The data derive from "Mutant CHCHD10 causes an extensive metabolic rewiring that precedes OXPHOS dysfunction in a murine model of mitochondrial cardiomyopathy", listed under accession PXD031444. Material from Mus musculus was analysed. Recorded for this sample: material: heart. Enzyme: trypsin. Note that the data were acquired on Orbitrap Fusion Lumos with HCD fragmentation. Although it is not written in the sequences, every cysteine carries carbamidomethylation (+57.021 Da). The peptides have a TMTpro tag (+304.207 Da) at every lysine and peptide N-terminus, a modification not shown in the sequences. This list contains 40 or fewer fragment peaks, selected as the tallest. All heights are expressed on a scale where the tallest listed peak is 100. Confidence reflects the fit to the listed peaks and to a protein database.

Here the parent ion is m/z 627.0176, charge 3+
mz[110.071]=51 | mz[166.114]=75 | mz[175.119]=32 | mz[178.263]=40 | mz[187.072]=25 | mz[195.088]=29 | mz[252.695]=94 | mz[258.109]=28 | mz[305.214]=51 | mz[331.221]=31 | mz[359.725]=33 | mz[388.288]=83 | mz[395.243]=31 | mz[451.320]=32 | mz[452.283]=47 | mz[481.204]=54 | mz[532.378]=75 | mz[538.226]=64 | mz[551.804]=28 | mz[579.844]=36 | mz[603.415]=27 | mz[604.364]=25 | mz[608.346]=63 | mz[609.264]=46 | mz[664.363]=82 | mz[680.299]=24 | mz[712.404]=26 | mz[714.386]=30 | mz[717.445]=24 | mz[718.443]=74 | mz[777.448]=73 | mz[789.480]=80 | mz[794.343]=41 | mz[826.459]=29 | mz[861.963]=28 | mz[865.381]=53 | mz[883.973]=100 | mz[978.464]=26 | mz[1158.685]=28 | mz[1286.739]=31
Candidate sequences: {"FPDLPFVALEDRR": "very likely"}
Matched intensity: 29% | Backbone bonds with an ion: 5 of 12 | Protein match: 5'(3')-deoxyribonucleotidase, mitochondrial (Nt5m, Q8VCE6) | Precursor neutral mass: 1878.031 Da | Stretches of unproven order: P2-D3, P5-D11
Fragment assignments:
* 166.114 = y2^2
* 175.119 = y1
* 305.214 = whole tag
* 331.221 = y2
* 452.283 = b1
* 551.804 = y9^2
* 608.346 = y10^2
* 664.363 = b3
* 714.386 = y12^2
* 777.448 = b4
* 1286.739 = b9-18